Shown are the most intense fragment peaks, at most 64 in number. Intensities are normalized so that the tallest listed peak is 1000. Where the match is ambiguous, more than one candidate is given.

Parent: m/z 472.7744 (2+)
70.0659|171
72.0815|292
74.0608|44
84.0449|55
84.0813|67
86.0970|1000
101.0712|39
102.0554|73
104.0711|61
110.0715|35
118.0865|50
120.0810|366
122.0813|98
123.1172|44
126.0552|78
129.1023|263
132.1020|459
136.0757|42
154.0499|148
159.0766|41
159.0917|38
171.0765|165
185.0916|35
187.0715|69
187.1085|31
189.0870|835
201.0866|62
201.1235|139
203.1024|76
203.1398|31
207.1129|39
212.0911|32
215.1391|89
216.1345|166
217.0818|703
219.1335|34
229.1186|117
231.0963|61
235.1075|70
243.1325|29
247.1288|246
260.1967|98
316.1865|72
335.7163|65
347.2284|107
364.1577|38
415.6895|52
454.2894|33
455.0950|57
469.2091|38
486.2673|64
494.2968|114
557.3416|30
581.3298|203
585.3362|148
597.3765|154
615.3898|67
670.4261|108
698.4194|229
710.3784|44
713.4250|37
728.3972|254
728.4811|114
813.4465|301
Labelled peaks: {"y1": 132.10, "y2": 247.13, "b2": 217.08, "b4": 486.27, "b5": 585.34, "b6": 698.42, "b7": 813.45, "y2-H2O": 229.12, "y5-H2O": 597.38, "a1": 74.06, "a2": 189.09, "a5": 557.34, "a6": 670.43, "immonium V": 72.08, "immonium L/I": 86.10}
Call: TDLRVIDL [0.80] / TVERVLDI [0.05]
Probable second peptide in the scan: SEFSFSKL/2 at m/z 472.74, with y2 260.20, y3 347.23, y4 494.30, y5 581.33, y6 728.40

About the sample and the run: Source species: Homo sapiens. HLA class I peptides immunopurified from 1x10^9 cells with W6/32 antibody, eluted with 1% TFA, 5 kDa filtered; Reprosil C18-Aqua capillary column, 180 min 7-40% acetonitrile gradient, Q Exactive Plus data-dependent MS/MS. Which protease was used? None; the peptides were measured undigested. The fragments were produced by HCD.